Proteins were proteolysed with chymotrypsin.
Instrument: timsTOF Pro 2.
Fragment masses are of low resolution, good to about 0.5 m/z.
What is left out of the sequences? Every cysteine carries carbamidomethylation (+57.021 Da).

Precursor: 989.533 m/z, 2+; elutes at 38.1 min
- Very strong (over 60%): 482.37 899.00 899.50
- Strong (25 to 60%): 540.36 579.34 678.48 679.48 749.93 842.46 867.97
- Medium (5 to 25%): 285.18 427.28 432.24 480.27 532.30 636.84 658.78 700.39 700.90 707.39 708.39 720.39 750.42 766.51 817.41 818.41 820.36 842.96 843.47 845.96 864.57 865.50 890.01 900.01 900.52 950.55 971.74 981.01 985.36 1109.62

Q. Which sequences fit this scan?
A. RVILPVSVDEYQVGQLY
Conf.: confident, 99%
Other possibilities: none close

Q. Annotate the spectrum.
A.
* 899.00 = b16++
* 482.37 = b4
* 842.46 = b15++
* 678.48 = b6
* 579.34 = y5
* 749.93 = b13++
* 480.27 = y4
* 707.39 = y6
* 864.57 = b8

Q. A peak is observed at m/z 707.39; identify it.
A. Identity of m/z 707.39: y6 - the last 6 residues (QVGQLY), charge 1+.

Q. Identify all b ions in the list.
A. b4, b6, b8, b13, b15 and b16.

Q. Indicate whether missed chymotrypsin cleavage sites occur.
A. 2: after Y11 and L16.